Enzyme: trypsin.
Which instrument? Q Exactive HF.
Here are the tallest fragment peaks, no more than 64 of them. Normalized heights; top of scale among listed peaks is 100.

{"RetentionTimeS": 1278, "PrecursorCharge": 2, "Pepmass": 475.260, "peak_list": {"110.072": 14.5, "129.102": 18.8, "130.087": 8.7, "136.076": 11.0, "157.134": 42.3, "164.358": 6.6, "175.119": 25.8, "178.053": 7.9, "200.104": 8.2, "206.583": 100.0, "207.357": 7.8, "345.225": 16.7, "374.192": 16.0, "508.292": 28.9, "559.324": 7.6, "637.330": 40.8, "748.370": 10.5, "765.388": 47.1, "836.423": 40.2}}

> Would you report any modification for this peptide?
Negative.

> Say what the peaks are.
  175.119 y1 +R
  345.225 y3 +GI
  508.292 y4 +Y
  637.330 y5 +E
  765.388 y6 +Q
  836.423 y7 +A
  748.370 y6-NH3
  374.192 y6-H2O^2+
  157.134 a2
  200.104 internal-AQ
  136.076 imm(Y)

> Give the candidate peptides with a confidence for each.
IAQEYGIR, 99%

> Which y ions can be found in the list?
y1, y3, y4, y5, y6 and y7.

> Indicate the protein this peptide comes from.
Iron-sulfur cluster carrier protein (PFDSM3638_03090, A0A5C0XNT5), residues 197 to 204.

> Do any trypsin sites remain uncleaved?
No missed sites.

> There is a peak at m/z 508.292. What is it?
For m/z 508.292, the assignment is y4: the last 4 residues (YGIR), charge 1+.